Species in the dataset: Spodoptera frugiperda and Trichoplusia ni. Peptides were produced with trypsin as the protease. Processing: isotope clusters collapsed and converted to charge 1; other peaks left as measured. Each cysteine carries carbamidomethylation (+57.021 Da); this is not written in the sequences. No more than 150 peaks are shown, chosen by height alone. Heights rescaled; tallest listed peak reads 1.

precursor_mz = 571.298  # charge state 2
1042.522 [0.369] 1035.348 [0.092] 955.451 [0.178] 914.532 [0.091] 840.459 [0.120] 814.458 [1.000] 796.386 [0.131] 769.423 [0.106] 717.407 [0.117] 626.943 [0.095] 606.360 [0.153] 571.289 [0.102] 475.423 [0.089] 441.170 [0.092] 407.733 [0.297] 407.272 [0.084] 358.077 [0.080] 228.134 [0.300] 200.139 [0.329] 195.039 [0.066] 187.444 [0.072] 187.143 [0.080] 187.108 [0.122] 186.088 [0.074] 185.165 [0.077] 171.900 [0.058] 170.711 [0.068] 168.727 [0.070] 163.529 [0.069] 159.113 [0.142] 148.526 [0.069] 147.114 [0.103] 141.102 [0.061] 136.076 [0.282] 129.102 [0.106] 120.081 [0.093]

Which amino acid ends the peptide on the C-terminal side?
Lysine [K].

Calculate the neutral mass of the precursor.
Neutral mass = 2 × (m/z − 1.00728) = 1140.581 Da.

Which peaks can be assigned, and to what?
120.08 imm. F, 129.10 y1-H2O, 136.08 imm. Y, 147.11 y1, 159.11 a2, 187.11 b2, 407.27 y3, 606.36 y5, 769.42 y6, 840.46 y7, 1042.52 y9

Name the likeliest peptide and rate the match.
1) VSDAYAQLFK: almost certain

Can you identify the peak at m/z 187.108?
m/z 187.108, ion b2, the first 2 residues (VS), charge 1+.